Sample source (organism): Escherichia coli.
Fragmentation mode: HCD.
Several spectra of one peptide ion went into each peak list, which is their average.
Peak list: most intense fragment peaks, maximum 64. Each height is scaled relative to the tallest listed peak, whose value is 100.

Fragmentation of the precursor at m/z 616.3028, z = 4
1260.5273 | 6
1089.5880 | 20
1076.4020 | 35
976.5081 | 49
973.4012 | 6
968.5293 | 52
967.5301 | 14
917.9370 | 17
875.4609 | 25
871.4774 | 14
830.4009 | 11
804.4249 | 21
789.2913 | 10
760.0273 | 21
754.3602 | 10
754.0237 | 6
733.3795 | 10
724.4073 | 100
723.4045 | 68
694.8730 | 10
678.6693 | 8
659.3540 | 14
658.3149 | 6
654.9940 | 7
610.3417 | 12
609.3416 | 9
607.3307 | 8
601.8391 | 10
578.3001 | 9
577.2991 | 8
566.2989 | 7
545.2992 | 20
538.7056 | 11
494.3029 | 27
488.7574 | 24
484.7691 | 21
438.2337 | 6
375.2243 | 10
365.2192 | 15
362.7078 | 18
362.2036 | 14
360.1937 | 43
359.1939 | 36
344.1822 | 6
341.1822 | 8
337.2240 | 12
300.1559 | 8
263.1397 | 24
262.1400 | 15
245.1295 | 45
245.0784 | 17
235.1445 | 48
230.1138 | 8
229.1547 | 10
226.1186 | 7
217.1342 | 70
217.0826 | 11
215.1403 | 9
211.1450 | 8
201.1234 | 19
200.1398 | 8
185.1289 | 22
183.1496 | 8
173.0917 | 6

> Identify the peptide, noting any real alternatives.
AIDEAKDDDTADILTAASRDLDK
Probability correct: 0.99

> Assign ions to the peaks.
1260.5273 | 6 b12
1089.5880 | 20 y10
1076.4020 | 35 n/a
976.5081 | 49 y9
973.4012 | 6 n/a
968.5293 | 52 n/a
967.5301 | 14 n/a
917.9370 | 17 y17^2+
875.4609 | 25 y8
871.4774 | 14 n/a
830.4009 | 11 n/a
804.4249 | 21 y7
789.2913 | 10 n/a
760.0273 | 21 y21^3+
754.3602 | 10 n/a
754.0237 | 6 n/a
733.3795 | 10 y6
724.4073 | 100 n/a
723.4045 | 68 n/a
694.8730 | 10 y13^2+
678.6693 | 8 y19^3+
659.3540 | 14 y12^2+
658.3149 | 6 b19^3+
654.9940 | 7 y18^3+
610.3417 | 12 n/a
609.3416 | 9 n/a
607.3307 | 8 n/a
601.8391 | 10 y11^2+
578.3001 | 9 n/a
577.2991 | 8 n/a
566.2989 | 7 n/a
545.2992 | 20 y10^2+
538.7056 | 11 n/a
494.3029 | 27 n/a
488.7574 | 24 y9^2+
484.7691 | 21 n/a
438.2337 | 6 y8^2+
375.2243 | 10 y3
365.2192 | 15 n/a
362.7078 | 18 n/a
362.2036 | 14 n/a
360.1937 | 43 n/a
359.1939 | 36 n/a
344.1822 | 6 n/a
341.1822 | 8 n/a
337.2240 | 12 n/a
300.1559 | 8 b3
263.1397 | 24 n/a
262.1400 | 15 y2
245.1295 | 45 y6^3+
245.0784 | 17 n/a
235.1445 | 48 n/a
230.1138 | 8 internal AAS
229.1547 | 10 n/a
226.1186 | 7 n/a
217.1342 | 70 n/a
217.0826 | 11 n/a
215.1403 | 9 n/a
211.1450 | 8 n/a
201.1234 | 19 n/a
200.1398 | 8 n/a
185.1289 | 22 b2
183.1496 | 8 n/a
173.0917 | 6 n/a

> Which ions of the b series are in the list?
b2, b3, b12 and b19.

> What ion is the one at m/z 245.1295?
The peak at m/z 245.1295 is assigned to y6^3+, which represents the last 6 residues (SRDLDK), charge 3+.

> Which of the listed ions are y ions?
y2, y3, y6, y7, y8, y9, y10, y11, y12, y13, y17, y18, y19 and y21.